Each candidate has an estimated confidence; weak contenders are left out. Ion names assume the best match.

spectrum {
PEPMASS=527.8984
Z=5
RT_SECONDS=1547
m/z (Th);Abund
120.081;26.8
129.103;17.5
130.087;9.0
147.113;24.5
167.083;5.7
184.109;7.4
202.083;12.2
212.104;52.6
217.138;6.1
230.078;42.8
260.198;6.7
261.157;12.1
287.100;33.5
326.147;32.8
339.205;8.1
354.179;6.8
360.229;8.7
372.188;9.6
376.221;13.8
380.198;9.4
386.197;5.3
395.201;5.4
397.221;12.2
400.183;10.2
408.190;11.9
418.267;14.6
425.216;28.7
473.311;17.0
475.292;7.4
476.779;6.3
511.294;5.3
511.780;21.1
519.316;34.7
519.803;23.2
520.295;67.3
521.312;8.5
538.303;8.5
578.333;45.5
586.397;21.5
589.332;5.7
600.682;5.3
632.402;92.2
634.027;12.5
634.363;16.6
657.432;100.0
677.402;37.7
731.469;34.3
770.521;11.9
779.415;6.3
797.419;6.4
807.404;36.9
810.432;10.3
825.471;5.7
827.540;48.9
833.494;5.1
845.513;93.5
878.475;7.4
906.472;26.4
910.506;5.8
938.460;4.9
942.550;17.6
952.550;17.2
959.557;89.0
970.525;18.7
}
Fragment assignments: 147.113 y1 +K, 376.221 y3 +TQ, 475.292 y4 +V, 589.332 y5 +N, 938.460 y8 +SDF, 212.104 b4++, 634.027 b18+++, 129.103 y1-H2O, 130.087 y1-NH3, 120.081 imm. F, 634.363 b18+++ isotope
Peptide matches:
* TPSHIVAIRPLKDGVISDFNVTQK (90%)
Modified residues: none
Molecular formula: C118H195N33O35
Calculated monoisotopic mass: 2634.4493 Da
Precursor mass error: +2.4 ppm
Explained intensity: 13%
Source protein: Cell shape-determining protein MreB (mreB, A0A8S0W1K4)
Residues: 56-79
Residues whose order the peaks leave open: T1-H4, I5-I16, S17-D18, T22-Q23
Further peaks fit a co-eluting peptide: NDGIAILVGGK/2 at m/z 528.81, with 230.078 b2, 261.157 y3, 287.100 b3, 400.183 b4, 473.311 y5, 586.397 y6, 657.432 y7, 770.521 y8, 827.540 y9, 910.506 b10

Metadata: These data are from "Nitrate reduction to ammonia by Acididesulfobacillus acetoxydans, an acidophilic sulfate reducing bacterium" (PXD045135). Sample organism: Acididesulfobacillus acetoxydans. Conditions of this sample: strain: DSM 29876; material: cells; medium: anoxic basal medium with glycerol and yeast extract; time: mid-exponential phase; treatment: nitrate as electron acceptor (20 mM nitrate). Cleavage enzyme: trypsin. MS/MS on Orbitrap Exploris 480, fragmentation by HCD.